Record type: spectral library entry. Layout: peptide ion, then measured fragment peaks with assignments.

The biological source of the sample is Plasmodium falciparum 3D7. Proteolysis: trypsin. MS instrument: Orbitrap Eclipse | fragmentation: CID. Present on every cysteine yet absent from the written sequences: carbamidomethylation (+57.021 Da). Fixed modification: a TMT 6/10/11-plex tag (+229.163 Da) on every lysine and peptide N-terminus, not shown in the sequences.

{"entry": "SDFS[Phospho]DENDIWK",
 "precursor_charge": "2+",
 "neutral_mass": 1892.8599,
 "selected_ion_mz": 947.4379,
 "mz": [889.444, 675.440, 1121.460, 1033.552, 763.346, 1364.669, 432.229, 562.355, 907.454, 1148.580, 1219.437, 376.276, 648.319, 1217.601, 1234.544, 861.324, 1420.624, 1641.773, 1015.542, 915.101, 1640.774, 904.509, 928.237, 908.641, 1638.768, 1462.650, 1332.521, 1518.602, 579.298, 1637.766, 1566.730, 882.441, 848.418, 914.786, 790.467, 928.031, 1479.698, 908.442, 880.440, 781.358, 929.431, 875.445, 938.433, 912.419, 1104.419, 1438.630, 1006.433, 990.366, 1103.452, 1623.757, 317.203, 1139.468, 1016.532, 919.494, 909.097, 1130.563, 1113.543, 1347.655, 1392.631, 1315.578, 666.330, 873.051, 1201.427, 1620.743],
 "h": [10000, 9643, 8955, 7841, 7174, 5788, 5092, 3776, 3191, 2841, 2571, 2496, 2403, 2206, 2172, 2082, 1921, 1866, 1788, 1707, 1643, 1585, 1532, 1363, 1355, 1266, 1244, 1207, 1089, 1071, 980, 957, 924, 909, 901, 849, 845, 788, 758, 657, 647, 635, 603, 537, 529, 516, 486, 468, 458, 458, 399, 390, 388, 375, 364, 357, 348, 336, 328, 323, 318, 314, 313, 312],
 "annotation": ["", "y3", "b8-H3PO4", "y6", "b5-H3PO4", "y9-H3PO4", "b2", "y2", "", "y7", "b8", "y1", "b4-H3PO4", "y8-H3PO4", "b9-H3PO4", "b5", "b10-H3PO4", "", "y6-H2O", "", "", "y5", "", "", "", "y9", "b9", "b10", "b3", "", "", "", "", "", "y4", "", "y10-H3PO4", "", "", "", "", "", "precursor-H2O++", "", "b7", "", "b7-H3PO4", "b6", "", "", "b1", "", "y6-NH3", "", "", "y7-H2O", "", "", "", "y8", "", "", "b8-H2O", ""]}
P(correct): 0.99